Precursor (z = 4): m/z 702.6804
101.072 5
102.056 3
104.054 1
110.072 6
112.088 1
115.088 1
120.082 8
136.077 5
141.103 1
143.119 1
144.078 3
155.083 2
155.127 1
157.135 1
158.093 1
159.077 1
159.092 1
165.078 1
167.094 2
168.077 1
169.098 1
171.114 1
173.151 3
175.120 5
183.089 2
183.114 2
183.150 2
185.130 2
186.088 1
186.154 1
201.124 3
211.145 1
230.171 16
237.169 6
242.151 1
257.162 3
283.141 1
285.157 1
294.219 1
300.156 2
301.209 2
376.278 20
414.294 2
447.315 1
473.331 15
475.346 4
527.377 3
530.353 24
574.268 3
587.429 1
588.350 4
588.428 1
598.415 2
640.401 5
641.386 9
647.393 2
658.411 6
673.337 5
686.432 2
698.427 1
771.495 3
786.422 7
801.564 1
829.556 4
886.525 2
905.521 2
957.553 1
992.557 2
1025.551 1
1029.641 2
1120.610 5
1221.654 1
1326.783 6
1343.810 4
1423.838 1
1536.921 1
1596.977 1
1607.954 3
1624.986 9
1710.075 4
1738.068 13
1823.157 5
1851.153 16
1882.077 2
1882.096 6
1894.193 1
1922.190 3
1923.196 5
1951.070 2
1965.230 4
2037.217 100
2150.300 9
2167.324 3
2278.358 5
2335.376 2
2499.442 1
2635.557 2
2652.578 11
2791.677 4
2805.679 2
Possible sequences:
1) [TMT6plex]-K[TMT6plex]IEAETGRPIAILADLQGPK[TMT6plex]	99%
Modifications: a TMT 6/10/11-plex tag on the N-terminus, a TMT 6/10/11-plex tag on K1 and a TMT 6/10/11-plex tag on K20; Monoisotopic mass: 2806.6889 Da; Bonds covered: 13 of 19; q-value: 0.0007; Neutral mass: 2806.692 Da; Stretches of unproven order: I2-E3, A4-E5, T6-R8, P9-A11
Ions assigned: imm Q at 101.072, imm E at 102.056, imm R-NH3 at 112.088, internal GP at 155.083, internal IA-CO at 157.135, internal QG-CO at 158.093, internal TG at 159.077, internal PI-CO at 183.150, internal IA at 185.130, internal QG at 186.088, internal PI at 211.145, whole tag at 230.171, y2^2 at 237.169, internal LQ at 242.151, internal QGP at 283.141, b1^2 at 294.219, internal LAD at 300.156, y1 at 376.278, y2 at 473.331, y3 at 530.353, b1 at 587.429, y4-H2O at 640.401, y4-NH3 at 641.386, y4 at 658.411, precursor-NH3^4 at 698.427, y5 at 771.495, a3 at 801.564, b3 at 829.556, y6 at 886.525, y7 at 957.553, b5 at 1029.641, b8-NH3 at 1326.783, b8 at 1343.810, b9-NH3 at 1423.838, b10-NH3 at 1536.921, b11-NH3 at 1607.954, b11 at 1624.986, a12 at 1710.075, b12 at 1738.068, a13 at 1823.157, b13 at 1851.153, a14 at 1894.193, b14 at 1922.190, b14+i at 1923.196, b15 at 2037.217, b16 at 2150.300, b17 at 2278.358, b18 at 2335.376

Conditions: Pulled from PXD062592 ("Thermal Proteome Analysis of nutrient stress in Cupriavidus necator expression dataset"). This sample is of Cupriavidus necator H16 origin. The sample: strain: H16; material: cells. The protease here was trypsin. The spectra were recorded on Q Exactive. The peak lists were processed by MaxQuant, which moves fragments of known charge to their 1+ m/z.